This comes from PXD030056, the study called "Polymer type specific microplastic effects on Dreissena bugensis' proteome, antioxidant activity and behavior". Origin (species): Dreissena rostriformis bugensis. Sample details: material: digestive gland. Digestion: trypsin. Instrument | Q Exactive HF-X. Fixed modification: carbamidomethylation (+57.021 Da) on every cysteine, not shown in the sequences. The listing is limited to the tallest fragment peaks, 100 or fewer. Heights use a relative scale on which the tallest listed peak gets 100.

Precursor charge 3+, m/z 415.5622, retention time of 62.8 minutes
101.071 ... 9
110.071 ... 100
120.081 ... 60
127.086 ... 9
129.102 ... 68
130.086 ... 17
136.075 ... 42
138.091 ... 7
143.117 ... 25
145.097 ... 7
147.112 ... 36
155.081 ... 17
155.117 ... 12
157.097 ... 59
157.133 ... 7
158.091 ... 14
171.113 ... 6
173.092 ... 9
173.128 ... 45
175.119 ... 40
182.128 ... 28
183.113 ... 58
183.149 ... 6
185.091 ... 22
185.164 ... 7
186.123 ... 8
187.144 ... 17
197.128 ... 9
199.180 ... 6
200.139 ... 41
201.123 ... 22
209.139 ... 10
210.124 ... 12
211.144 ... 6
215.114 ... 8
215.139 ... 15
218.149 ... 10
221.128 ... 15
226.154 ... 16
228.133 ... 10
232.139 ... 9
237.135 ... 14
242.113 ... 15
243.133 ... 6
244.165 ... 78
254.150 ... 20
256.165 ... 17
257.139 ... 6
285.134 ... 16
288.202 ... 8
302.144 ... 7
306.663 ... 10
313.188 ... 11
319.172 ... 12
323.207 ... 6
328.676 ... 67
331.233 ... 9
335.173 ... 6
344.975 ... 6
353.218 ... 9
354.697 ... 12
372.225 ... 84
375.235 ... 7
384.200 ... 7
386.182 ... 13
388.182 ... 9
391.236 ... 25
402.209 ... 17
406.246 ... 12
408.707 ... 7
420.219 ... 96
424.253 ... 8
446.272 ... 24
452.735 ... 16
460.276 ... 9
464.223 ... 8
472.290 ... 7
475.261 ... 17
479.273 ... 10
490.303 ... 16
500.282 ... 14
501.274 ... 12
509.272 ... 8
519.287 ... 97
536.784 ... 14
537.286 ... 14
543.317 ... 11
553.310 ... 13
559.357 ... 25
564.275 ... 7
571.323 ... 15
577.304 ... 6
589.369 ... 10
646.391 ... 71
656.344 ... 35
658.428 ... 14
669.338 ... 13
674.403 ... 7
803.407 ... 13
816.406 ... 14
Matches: {"QVLTFHVTSGR": "99%"}
Molecular formula: C55H89N17O16
Calculated monoisotopic mass: 1243.6673 Da
Bonds covered: 9 of 10
Neutral mass: 1243.665 Da
Order taken from the database: Q1-V2
Peaks accounted for:
mz,ion
175.12,y1
232.14,y2
319.17,y3
420.22,y4
519.29,y5
656.34,y6
328.68,y6²⁺
803.41,y7
402.21,y7²⁺
452.74,y8²⁺
509.27,y9²⁺
228.13,b2
158.09,y1-NH3
215.11,y2-NH3
302.14,y3-NH3
501.27,y5-H2O
210.12,b2-H2O
323.21,b3-H2O
424.25,b4-H2O
571.32,b5-H2O
354.70,b6-H2O²⁺
101.07,a1
200.14,a2
384.20,int. FHV
386.18,int. TFH
110.07,H immonium
120.08,F immonium